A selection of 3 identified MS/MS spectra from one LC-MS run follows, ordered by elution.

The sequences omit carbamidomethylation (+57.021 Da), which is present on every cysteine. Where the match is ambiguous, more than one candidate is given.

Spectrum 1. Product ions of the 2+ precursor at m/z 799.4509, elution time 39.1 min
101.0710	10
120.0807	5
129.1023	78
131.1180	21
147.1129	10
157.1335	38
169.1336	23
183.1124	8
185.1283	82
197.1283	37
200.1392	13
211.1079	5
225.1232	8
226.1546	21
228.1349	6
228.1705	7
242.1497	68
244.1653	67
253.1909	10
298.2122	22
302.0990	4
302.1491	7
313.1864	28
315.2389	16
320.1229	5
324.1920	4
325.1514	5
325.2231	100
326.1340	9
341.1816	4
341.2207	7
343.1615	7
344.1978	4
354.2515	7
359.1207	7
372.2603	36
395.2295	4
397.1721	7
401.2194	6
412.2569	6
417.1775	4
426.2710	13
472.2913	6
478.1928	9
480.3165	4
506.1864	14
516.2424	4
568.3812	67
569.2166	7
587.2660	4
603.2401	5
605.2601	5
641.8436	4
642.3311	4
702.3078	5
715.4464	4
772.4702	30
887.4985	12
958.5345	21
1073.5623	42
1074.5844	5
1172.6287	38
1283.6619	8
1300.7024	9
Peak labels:
325.2231 int. PVK
185.1283 b2
129.1023 y1-18
242.1497 int. LQ
568.3812 y5
244.1653 y2
1073.5623 y10
157.1335 a2
1172.6287 y11
197.1283 int. PV
372.2603 y3
772.4702 y7
313.1864 int. ALQ
169.1336 int. PV-28
298.2122 b3
958.5345 y9
226.1546 y2-18
426.2710 b4
200.1392 int. QV-28
887.4985 y8
101.0710 Q immonium
147.1129 y1
1283.6619 y12-17
302.1491 int. GFP
228.1705 int. VK
343.1615 int. QVD
359.1207 int. DADG
341.2207 int. LQV
354.2515 y3-18
412.2569 int. ALQV
472.2913 int. FPVK
228.1349 int. QV
401.2194 int. GFPV
320.1229 int. DGF
120.0807 F immonium
642.3311 y12-17(2+)
715.4464 y6
344.1978 int. FPV
641.8436 y12-18(2+)
302.0990 int. DAD
417.1775 int. DGFP
First choice: LALQVDADGFPVKPK
Estimated probability: 99%
Mods: none | Mass error: -0.2 ppm

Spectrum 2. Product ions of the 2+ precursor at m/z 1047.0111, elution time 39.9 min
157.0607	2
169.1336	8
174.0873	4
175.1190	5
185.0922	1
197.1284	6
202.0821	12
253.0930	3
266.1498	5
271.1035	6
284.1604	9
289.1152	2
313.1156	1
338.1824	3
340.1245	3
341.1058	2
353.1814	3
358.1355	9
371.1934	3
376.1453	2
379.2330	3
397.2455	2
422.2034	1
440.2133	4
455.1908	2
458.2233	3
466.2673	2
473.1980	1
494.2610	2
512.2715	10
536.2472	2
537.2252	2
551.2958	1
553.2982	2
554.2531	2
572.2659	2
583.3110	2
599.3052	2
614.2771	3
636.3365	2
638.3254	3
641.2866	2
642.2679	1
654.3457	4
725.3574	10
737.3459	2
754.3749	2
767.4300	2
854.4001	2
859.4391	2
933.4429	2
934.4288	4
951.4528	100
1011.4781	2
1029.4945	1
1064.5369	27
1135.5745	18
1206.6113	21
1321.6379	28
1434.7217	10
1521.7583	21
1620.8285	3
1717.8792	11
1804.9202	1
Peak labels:
951.4528 y8
1321.6379 y12
1064.5369 y9
1206.6113 y11
1521.7583 y14
1135.5745 y10
202.0821 b2
1717.8792 y16
512.2715 int. PVSLD
725.3574 y6
1434.7217 y13
284.1604 int. SPV
358.1355 b4-18
169.1336 int. PV-28
271.1035 b3-18
197.1284 int. PV
175.1190 y1
266.1498 int. SPV-18
934.4288 y8-17
174.0873 a2
338.1824 y2
371.1934 int. SSPV
614.2771 int. PESSNV
638.3254 y5
1620.8285 y15
583.3110 int. PVSLDA
572.2659 b6
376.1453 b4
933.4429 y8-18
554.2531 b6-18
854.4001 y7
455.1908 b5-18
289.1152 b3
754.3749 b8-18
641.2866 b7-18
1011.4781 b11-18
859.4391 y16(2+)
397.2455 int. PVSL
551.2958 y4
1804.9202 y17
642.2679 b7-17
185.0922 int. SP
473.1980 b5
First choice: NSSSPVSLDAALPESSNVYR
Estimated probability: 99%
Mods: none | Mass error: +0.2 ppm

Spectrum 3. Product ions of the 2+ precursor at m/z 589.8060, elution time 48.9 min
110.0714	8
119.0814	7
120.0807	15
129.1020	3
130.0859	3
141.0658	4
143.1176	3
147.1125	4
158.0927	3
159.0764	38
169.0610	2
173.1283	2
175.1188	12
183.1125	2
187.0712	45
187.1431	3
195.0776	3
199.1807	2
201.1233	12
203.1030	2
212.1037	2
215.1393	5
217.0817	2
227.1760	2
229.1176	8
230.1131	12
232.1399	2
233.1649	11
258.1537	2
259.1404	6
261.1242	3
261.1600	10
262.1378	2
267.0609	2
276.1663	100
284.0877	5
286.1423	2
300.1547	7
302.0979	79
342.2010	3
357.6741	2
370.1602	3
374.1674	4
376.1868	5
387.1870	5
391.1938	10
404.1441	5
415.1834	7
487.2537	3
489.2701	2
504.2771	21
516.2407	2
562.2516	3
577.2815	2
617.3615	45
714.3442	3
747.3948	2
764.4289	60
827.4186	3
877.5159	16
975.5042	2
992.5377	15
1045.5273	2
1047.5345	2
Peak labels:
276.1663 y2
302.0979 b3
764.4289 y6
617.3615 y5
187.0712 b2
159.0764 a2
504.2771 y4
877.5159 y7
992.5377 y8
120.0807 F immonium
201.1233 int. DL-28
175.1188 y1
233.1649 int. LF-28
391.1938 y3
261.1600 int. LF
229.1176 int. DL
300.1547 int. ADL
415.1834 b4
259.1404 y2-17
376.1868 int. DLF
284.0877 b3-18
387.1870 a4
374.1674 y3-17
487.2537 y4-17
158.0927 y1-17
342.2010 int. LLD
562.2516 b5
227.1760 int. LL
217.0817 int. DT
199.1807 int. LL-28
169.0610 b2-18
489.2701 int. DLFL
258.1537 y2-18
First choice: DADLFLLDTR
Estimated probability: 99%
Mods: none | Mass error: -0.4 ppm

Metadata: Sample details: run type: standard. Ion dissociation was performed by HCD. No biological sample was used; the peptides were synthesised.